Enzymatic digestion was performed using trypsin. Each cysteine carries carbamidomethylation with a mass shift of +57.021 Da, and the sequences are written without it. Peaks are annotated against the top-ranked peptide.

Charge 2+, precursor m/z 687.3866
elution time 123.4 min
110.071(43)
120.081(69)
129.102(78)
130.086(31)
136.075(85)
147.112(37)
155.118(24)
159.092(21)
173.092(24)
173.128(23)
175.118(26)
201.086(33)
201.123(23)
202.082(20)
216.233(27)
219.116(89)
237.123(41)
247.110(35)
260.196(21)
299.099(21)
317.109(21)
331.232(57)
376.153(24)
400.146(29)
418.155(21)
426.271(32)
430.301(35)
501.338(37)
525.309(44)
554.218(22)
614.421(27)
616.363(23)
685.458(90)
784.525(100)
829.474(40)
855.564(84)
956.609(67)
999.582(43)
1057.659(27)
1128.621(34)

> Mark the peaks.
y1 +K (147.112); y2 +L (260.196); y3 +A (331.232); y4 +V (430.301); y5 +A (501.338); y6 +L (614.421); y7 +A (685.458); y8 +V (784.525); y9 +A (855.564); y10 +T (956.609); y11 +T (1057.659); b3 +GGS (202.082); b4 +D (317.109); b5 +T (418.155); y1-H2O (129.102); y1-NH3 (130.086); b4-H2O (299.099); b5-H2O (400.146); int(TA) (173.092)

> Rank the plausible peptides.
1. GGSDTTAVALAVALK 99%

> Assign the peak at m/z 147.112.
The ion observed at m/z 147.112 is y1. It represents the last residue (K), charge 1+.

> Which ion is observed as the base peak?
It is y8 at m/z 784.525: the last 8 residues (VALAVALK), charge 1+.

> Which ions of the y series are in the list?
y1, y2, y3, y4, y5, y6, y7, y8, y9, y10 and y11.